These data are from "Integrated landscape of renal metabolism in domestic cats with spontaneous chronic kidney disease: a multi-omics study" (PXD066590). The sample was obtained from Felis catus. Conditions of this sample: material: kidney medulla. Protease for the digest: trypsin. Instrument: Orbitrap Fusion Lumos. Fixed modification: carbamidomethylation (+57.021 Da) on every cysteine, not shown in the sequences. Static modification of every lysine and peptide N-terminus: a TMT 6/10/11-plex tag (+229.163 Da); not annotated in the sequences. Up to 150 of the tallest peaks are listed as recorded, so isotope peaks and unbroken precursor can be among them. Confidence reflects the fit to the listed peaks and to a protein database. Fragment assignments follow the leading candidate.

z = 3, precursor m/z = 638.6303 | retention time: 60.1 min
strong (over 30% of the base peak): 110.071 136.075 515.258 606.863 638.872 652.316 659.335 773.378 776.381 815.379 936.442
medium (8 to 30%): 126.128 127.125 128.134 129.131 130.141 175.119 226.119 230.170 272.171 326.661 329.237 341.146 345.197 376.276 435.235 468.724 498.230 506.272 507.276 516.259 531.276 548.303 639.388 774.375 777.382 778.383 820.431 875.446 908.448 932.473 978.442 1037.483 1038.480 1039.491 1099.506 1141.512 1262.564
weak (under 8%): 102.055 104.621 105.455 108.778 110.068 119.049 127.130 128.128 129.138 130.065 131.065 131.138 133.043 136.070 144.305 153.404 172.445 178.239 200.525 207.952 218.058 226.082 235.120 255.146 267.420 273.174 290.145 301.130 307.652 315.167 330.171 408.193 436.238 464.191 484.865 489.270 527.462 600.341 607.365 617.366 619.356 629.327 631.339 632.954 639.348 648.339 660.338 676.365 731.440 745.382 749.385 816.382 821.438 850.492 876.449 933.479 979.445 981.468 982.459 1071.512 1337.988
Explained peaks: 175.119 [y1] | 290.145 [y2] | 515.258 [y4] | 652.316 [y5] | 326.661 [y5++] | 815.379 [y6] | 408.193 [y6++] | 978.442 [y7] | 1141.512 [y8] | 345.197 [b1] | 531.276 [b2] | 659.335 [b3] | 773.378 [b4] | 936.442 [b5] | 1099.506 [b6] | 1262.564 [b7] | 498.230 [y4-NH3] | 631.339 [a3] | 745.382 [a4] | 908.448 [a5] | 1071.512 [a6] | 632.954 [precursor-NH3+++] | 226.119 [int(PQ)] | 235.120 [int(HP)] | 301.130 [int(YH)] | 341.146 [int(PQD)] | 464.191 [int(YYH)] | 110.071 [imm H] | 136.075 [imm Y] | 230.170 [tag ion] | 126.128 [tag reporter] | 127.125 [tag reporter] | 127.130 [tag reporter] | 128.128 [tag reporter] | 128.134 [tag reporter] | 129.131 [tag reporter] | 129.138 [tag reporter] | 130.141 [tag reporter] | 131.138 [tag reporter] | 516.259 [y4 isotope] | 660.338 [b3 isotope] | 774.375 [b4 isotope] | 816.382 [y6 isotope] | 979.445 [y7 isotope]
Proposed sequence: DWQNYYYHPQDR (99%)
Modified residues: only the fixed ones
Chemical formula: C85[13C]4H117N22[15N]O25
Precursor mass error: -0.3 ppm
Share of listed intensity explained: 60%
Cleavages seen: 10 of 11
Source protein: Uncharacterized protein (HNRNPUL2, A0ABI7YLJ9)
Residues: 722-733
Organism: Felis catus
Precursor neutral mass: 1912.869 Da